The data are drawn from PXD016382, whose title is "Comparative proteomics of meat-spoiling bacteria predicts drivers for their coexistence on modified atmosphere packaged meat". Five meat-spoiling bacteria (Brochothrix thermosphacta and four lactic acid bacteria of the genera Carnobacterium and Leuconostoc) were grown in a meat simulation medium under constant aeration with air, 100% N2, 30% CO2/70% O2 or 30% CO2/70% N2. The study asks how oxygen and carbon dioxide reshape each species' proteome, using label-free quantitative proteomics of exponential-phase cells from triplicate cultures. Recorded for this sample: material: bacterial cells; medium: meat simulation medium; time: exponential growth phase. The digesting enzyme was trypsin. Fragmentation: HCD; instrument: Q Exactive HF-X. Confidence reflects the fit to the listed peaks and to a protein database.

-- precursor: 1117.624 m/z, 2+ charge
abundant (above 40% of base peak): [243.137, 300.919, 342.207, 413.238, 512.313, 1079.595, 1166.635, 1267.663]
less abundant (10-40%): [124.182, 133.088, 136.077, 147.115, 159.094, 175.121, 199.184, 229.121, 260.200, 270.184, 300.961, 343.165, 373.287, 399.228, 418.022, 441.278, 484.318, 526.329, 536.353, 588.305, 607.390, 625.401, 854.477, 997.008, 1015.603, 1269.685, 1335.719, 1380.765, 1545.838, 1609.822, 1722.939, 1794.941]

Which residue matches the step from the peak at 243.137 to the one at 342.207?
gap=99.070; residue=valine (V); residue mass=99.068

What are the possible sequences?
IEVVAINDLTSPDM[Oxidation]LAYLLK, 98%

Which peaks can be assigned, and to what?
imm. Y at 136.077 | y1 at 147.115 | int. EV at 229.121 | b2 at 243.137 | y2 at 260.200 | int. VVA at 270.184 | b3 at 342.207 | int. IND at 343.165 | y3 at 373.287 | int. EVVA at 399.228 | b4 at 441.278 | a5 at 484.318 | b5 at 512.313 | y4 at 536.353 | y5 at 607.390 | b6 at 625.401 | b8 at 854.477 | y9-CH4SO at 1015.603 | y9 at 1079.595 | y10 at 1166.635 | y11 at 1267.663 | y12 at 1380.765 | y14-CH4SO at 1545.838 | y14 at 1609.822 | y15 at 1722.939

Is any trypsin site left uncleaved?
Zero missed sites.

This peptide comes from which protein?
Glyceraldehyde-3-phosphate dehydrogenase (gap, A0AB35FY40, Leuconostoc gelidum), residues 31 to 50; the same sequence is also encoded elsewhere (other genes: 1).

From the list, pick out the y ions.
y1, y2, y3, y4, y5, y9, y10, y11, y12, y14 and y15.

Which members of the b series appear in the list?
b2, b3, b4, b5, b6 and b8.